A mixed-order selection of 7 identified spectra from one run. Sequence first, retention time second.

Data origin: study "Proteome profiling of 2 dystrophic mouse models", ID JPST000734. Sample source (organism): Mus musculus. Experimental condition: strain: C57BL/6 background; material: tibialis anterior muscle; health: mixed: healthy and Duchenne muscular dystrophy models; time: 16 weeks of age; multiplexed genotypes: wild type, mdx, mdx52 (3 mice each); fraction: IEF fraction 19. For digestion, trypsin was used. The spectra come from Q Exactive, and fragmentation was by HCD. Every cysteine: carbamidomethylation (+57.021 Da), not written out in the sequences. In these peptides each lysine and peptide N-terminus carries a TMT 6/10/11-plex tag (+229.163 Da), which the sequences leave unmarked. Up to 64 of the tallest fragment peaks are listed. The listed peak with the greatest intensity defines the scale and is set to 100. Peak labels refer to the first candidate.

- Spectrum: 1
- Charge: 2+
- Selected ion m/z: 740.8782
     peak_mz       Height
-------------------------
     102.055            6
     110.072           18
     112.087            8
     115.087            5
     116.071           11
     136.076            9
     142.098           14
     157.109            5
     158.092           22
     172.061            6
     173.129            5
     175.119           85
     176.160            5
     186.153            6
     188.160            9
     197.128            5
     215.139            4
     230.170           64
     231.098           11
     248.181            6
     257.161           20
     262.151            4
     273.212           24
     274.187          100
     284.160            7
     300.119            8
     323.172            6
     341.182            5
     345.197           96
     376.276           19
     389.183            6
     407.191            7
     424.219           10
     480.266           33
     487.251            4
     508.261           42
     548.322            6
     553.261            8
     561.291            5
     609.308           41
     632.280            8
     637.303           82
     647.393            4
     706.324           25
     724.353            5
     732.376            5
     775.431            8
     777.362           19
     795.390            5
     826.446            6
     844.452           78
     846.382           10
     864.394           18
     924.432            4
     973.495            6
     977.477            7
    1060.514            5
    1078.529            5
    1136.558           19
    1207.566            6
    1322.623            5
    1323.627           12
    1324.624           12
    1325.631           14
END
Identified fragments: 102.055: immonium E, 112.087: immonium R-NH3, 136.076: immonium Y, 157.109: y1-H2O, 158.092: y1-NH3, 175.119: y1, 197.128: int LT-H2O, 215.139: int LT, 230.170: intact tag, 231.098: int TE, 257.161: y2-NH3, 274.187: y2, 341.182: int S[Dehydrated]ASL, 345.197: b1, 480.266: a2, 487.251: y9^2+, 508.261: b2, 609.308: a3, 637.303: b3, 706.324: b4, 775.431: y7, 777.362: b5, 826.446: y8-H2O, 844.452: y8, 846.382: b6-H2O, 864.394: b6, 973.495: y9, 977.477: b7, 1060.514: b8-H2O, 1078.529: b8, 1136.558: y10, 1207.566: b9
Best match: DYES[Dehydrated]ASLTEVR
Confidence: 90%
Recorded at 40.9 min

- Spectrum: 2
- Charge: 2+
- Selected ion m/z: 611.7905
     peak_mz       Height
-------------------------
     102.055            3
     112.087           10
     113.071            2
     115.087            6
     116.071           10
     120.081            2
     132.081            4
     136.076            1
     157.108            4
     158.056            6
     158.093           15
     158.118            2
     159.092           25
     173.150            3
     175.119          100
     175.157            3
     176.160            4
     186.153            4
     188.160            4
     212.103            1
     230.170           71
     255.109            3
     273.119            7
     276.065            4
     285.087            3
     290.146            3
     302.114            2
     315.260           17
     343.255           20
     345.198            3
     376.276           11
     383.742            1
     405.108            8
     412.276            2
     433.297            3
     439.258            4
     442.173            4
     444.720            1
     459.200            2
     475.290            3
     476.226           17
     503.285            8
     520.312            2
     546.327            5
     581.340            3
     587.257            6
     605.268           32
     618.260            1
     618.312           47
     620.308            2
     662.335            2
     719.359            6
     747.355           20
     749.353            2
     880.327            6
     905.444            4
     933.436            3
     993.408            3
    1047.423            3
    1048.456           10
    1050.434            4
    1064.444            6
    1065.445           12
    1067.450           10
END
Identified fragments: 112.087: immonium R-NH3, 157.108: y1-H2O, 158.093: y1-NH3, 159.092: immonium W, 175.119: y1, 230.170: intact tag, 273.119: y2-NH3, 276.065: int CD, 290.146: y2, 302.114: int WD, 315.260: a1, 343.255: b1, 405.108: int CDQ[Deamidated], 459.200: y3-NH3, 475.290: a2, 476.226: y3, 503.285: b2, 587.257: y4-H2O, 605.268: y4, 618.312: b3, 719.359: a4, 747.355: b4, 880.327: y6, 905.444: a5, 933.436: b5, 1048.456: b6
Best match: ICDQ[Deamidated]WDR
Confidence: 99%
Recorded at 38.5 min

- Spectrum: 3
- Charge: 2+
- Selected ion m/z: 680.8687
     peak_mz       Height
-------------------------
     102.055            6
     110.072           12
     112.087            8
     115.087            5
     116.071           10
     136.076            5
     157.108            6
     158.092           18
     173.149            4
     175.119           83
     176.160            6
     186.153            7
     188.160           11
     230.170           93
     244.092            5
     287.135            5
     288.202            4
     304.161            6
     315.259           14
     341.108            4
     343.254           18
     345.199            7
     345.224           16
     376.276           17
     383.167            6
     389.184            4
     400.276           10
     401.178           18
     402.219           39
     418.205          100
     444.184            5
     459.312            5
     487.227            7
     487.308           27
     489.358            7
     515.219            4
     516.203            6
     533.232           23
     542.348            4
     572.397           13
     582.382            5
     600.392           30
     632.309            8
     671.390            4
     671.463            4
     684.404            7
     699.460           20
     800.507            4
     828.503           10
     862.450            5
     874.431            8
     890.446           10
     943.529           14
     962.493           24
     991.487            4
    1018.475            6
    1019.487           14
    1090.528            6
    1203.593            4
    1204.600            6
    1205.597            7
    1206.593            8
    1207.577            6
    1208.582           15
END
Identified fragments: 102.055: immonium E, 112.087: immonium R-NH3, 157.108: y1-H2O, 158.092: y1-NH3, 175.119: y1, 230.170: intact tag, 244.092: int NE, 287.135: y2-NH3, 304.161: y2, 315.259: a1, 343.254: b1, 400.276: b2, 401.178: y3-NH3, 418.205: y3, 459.312: a3, 487.308: b3, 515.219: y4-H2O, 516.203: y4-NH3, 533.232: y4, 572.397: a4, 582.382: b4-H2O, 600.392: b4, 671.463: a5, 699.460: b5, 800.507: a6, 828.503: b6, 874.431: y7, 943.529: b7, 1018.475: y9
Best match: LGSLVEN[Deamidated]NER
Confidence: 99%
Recorded at 42.2 min

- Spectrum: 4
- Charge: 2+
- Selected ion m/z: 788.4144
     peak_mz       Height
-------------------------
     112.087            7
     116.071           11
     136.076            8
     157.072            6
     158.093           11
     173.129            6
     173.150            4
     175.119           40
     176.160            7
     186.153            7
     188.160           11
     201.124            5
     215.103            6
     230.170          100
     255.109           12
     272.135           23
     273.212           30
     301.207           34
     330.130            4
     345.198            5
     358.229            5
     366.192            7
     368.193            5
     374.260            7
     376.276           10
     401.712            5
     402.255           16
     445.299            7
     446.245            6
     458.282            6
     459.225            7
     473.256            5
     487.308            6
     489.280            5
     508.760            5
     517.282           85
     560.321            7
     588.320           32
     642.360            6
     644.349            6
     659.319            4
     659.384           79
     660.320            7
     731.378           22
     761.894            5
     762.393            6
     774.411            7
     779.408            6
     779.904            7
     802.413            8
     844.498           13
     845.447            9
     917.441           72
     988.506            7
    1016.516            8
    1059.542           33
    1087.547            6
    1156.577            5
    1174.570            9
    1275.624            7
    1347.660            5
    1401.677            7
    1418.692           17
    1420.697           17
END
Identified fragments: 112.087: immonium R-NH3, 158.093: y1-NH3, 173.129: int SL-CO, 175.119: y1, 201.124: int SL, 215.103: int AE[Methyl], 230.170: intact tag, 272.135: y2-NH3, 273.212: a1, 301.207: b1, 330.130: int DAE[Methyl], 374.260: a2, 402.255: b2, 489.280: y4, 517.282: b3, 560.321: y5, 588.320: b4, 642.360: y6-NH3, 659.384: y6, 731.378: b5, 774.411: y7, 779.408: precursor-H2O^2+, 779.904: precursor-NH3^2+, 802.413: b6, 845.447: y8, 917.441: b7, 988.506: y9, 1016.516: b8, 1059.542: y10, 1087.547: b9, 1156.577: b10-H2O, 1174.570: b10, 1275.624: y12
Best match: ATDAE[Methyl]ADVASLNR
Confidence: 90%
Recorded at 42.4 min

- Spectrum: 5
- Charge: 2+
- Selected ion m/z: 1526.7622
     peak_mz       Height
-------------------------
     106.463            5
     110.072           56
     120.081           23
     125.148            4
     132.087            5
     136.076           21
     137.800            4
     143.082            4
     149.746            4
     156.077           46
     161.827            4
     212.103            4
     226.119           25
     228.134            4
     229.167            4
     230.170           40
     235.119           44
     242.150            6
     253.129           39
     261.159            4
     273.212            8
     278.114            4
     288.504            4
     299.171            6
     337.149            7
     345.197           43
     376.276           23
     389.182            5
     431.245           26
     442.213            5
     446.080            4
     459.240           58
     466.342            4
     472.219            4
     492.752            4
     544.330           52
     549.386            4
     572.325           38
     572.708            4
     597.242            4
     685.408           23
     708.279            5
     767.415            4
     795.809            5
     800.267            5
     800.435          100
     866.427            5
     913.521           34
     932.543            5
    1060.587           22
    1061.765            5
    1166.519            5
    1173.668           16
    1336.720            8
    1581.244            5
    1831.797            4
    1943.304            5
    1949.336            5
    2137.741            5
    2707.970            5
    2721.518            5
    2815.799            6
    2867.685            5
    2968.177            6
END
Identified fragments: 110.072: immonium H, 120.081: immonium F, 136.076: immonium Y, 156.077: y1, 226.119: int QP, 228.134: int NI, 230.170: intact tag, 235.119: y2-H2O, 242.150: int IQ, 253.129: y2, 261.159: int LF, 299.171: int LNA, 345.197: b1, 389.182: int YQP, 431.245: a2, 442.213: b2-NH3, 459.240: b2, 544.330: a3, 572.325: b3, 597.242: y5-CH4SO, 685.408: b4, 800.435: b5, 913.521: b6, 1060.587: b7, 1173.668: b8
Best match: DNIIDLFLYQPQYLNAIQTM[Oxidation]CPH
Confidence: 90%
Other contenders: DNIIDLFLYQP[Oxidation]QYLNAIQTMCPH [5%]
The peaks do not settle the modification site.
Recorded at 61.5 min

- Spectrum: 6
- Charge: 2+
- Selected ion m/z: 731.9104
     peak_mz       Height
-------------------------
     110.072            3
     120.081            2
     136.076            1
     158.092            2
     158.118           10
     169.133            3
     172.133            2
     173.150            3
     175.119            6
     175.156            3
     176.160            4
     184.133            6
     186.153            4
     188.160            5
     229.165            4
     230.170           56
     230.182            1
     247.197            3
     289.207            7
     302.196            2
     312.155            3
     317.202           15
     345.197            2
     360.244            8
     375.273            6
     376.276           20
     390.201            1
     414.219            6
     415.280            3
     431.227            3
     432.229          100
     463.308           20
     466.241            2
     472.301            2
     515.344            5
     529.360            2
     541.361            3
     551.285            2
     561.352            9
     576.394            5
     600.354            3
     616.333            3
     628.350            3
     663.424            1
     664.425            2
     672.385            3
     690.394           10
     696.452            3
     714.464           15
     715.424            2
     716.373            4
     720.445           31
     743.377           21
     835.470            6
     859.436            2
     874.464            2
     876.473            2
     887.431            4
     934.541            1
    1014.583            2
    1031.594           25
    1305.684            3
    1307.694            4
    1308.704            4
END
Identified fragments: 230.170: intact tag, 289.207: a1, 312.155: int DPV, 317.202: b1, 376.276: y1, 414.219: b2-H2O, 432.229: b2, 463.308: y2, 576.394: y3, 600.354: a4, 628.350: b4, 663.424: y4, 720.445: y5, 743.377: b5, 835.470: y6, 859.436: a7, 887.431: b7, 934.541: y7, 1031.594: y8
Best match: SDPVDGSISK
Confidence: 99%
Recorded at 35.4 min

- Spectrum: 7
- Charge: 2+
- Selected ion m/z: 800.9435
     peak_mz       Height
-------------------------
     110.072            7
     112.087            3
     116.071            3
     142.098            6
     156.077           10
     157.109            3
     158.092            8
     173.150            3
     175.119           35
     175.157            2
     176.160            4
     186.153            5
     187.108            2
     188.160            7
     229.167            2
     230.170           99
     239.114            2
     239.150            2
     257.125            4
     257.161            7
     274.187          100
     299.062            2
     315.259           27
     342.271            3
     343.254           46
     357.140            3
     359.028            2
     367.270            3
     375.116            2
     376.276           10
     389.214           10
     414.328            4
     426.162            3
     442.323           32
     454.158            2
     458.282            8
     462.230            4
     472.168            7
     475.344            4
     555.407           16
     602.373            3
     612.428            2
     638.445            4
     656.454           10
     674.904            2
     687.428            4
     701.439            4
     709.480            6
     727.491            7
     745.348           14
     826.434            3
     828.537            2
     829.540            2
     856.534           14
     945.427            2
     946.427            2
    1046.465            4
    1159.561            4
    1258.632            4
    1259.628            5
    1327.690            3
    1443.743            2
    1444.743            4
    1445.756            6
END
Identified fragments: 112.087: immonium R-NH3, 157.109: y1-H2O, 158.092: y1-NH3, 175.119: y1, 230.170: intact tag, 257.161: y2-NH3, 274.187: y2, 315.259: a1, 343.254: b1, 357.140: int PSGD, 375.116: int SGDD, 389.214: y3, 414.328: a2, 442.323: b2, 472.168: int PSGDD, 555.407: b3, 638.445: b4-H2O, 656.454: b4, 709.480: b5-H2O, 727.491: b5, 745.348: y7, 828.537: a6, 856.534: b6, 945.427: y9, 946.427: y9 isotope, 1046.465: y10, 1159.561: y11, 1258.632: y12, 1259.628: y12 isotope, 1327.690: b11
Best match: IVLTAEPSGDDVR
Confidence: 99%
Recorded at 45.4 min